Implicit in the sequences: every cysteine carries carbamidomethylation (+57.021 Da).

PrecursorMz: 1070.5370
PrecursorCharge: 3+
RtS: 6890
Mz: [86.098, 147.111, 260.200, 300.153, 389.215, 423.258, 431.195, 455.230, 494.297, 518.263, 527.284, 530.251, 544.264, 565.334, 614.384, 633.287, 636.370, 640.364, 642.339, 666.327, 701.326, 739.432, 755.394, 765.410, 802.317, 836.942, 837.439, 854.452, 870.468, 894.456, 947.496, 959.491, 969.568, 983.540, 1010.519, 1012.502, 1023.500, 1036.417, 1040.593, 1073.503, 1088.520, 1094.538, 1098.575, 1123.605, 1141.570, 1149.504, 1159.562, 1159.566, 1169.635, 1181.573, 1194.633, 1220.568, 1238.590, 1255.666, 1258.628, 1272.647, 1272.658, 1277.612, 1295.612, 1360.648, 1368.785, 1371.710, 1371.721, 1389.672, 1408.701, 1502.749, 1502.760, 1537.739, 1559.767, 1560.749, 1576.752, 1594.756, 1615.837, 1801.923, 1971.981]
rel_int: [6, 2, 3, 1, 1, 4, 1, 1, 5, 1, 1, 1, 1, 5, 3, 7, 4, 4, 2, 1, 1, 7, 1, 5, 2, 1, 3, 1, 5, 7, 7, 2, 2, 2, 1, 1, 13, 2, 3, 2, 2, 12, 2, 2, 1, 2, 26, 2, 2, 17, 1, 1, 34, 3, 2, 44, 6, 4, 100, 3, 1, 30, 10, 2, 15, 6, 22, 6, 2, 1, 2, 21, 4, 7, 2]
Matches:
1. LFQEDPKTEAIVMIGEIGGSAEEEAAAYIK 99%
PTMs: none
Formula: C142H225N33O49S
Calculated mass: 3208.5850 Da
Mass error: +1.3 ppm
Matched intensity: 81%
Species: Pseudomonas fluorescens
Observed mass: 3208.589 Da
Peak annotations:
86.10 imm. L/I
147.11 y1
260.20 y2
300.15 int. IGE
389.22 b3
423.26 y3
431.20 int. MIGE
494.30 y4
518.26 b4
527.28 int. PKTEA
565.33 y5
633.29 b5
636.37 y6
640.36 int. PKTEAI
765.41 y7
836.94 b15^2
894.46 y8
959.49 b8
1023.50 y9
1088.52 b9
1094.54 y10
1141.57 b10-18
1159.56 b10
1181.57 y11
1220.57 y12-18
1238.59 y12
1272.65 b11
1277.61 y13-18
1295.61 y13
1371.71 b12
1408.70 y14
1502.76 b13
1537.74 y15
1576.75 y16-18
1594.76 y16
1615.84 b14
1801.92 b16
1971.98 b18

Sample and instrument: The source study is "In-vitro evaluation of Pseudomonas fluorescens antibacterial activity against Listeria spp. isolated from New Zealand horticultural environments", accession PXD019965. The material is from Pseudomonas fluorescens. The sample: material: cells; medium: BHI broth; time: 24 h growth; extract: whole-cell lysate, tryptic digest. Proteins were digested with trypsin. The instrument was TripleTOF 6600.